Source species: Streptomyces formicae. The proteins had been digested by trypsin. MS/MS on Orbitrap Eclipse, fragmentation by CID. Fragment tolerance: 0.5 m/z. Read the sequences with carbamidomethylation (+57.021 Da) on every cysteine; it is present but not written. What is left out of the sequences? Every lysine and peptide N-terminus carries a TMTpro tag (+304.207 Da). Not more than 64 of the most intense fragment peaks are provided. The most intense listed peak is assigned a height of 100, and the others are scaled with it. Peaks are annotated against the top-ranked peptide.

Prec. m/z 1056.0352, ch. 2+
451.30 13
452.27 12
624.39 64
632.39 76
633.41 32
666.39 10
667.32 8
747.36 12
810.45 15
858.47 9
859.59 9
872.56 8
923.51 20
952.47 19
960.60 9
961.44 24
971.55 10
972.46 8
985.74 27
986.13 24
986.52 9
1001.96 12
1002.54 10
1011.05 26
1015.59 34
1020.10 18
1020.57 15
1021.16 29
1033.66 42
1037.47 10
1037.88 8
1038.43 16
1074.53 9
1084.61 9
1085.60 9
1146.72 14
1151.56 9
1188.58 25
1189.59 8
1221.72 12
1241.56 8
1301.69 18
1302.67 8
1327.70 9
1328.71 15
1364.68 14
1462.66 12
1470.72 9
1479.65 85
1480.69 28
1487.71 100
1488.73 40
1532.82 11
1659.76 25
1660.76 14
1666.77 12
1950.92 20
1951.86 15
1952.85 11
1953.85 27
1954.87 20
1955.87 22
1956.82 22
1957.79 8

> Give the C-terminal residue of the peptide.
Arginine (R).

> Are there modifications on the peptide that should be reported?
No, there is none to report.

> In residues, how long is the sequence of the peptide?
Peptide length = 15 residues.

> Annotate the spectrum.
m/z 632.39: y5
m/z 747.36: y6 +D
m/z 960.60: y8 +NV
m/z 1074.53: y9 +N
m/z 1188.58: y10 +N
m/z 1301.69: y11 +L
m/z 1487.71: y12 +W
m/z 1659.76: y14 +GD
m/z 452.27: b1 +F
m/z 624.39: b3 +GD
m/z 810.45: b4 +W
m/z 923.51: b5 +L
m/z 1037.47: b6 +N
m/z 1151.56: b7 +N
m/z 1364.68: b9 +NV
m/z 1479.65: b10 +D
m/z 1470.72: y12-NH3
m/z 1020.57: b6-NH3
m/z 1462.66: b10-NH3
m/z 633.41: y5 M+1
m/z 1189.59: y10 M+1
m/z 1302.67: y11 M+1
m/z 1480.69: b10 M+1
m/z 1488.73: y12 M+1
m/z 1660.76: y14 M+1

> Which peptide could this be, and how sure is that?
FGDWLNNNVDWALSR
Assignment confidence: high
Competing matches: nothing close

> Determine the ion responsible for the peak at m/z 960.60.
The signal at m/z 960.60 corresponds to y8, namely the last 8 residues (NVDWALSR), charge 1+.

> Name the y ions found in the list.
y5, y6, y8, y9, y10, y11, y12 and y14.

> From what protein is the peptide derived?
Isoleucine--tRNA ligase (ileS, A0A291Q6K4), residues 440 to 454.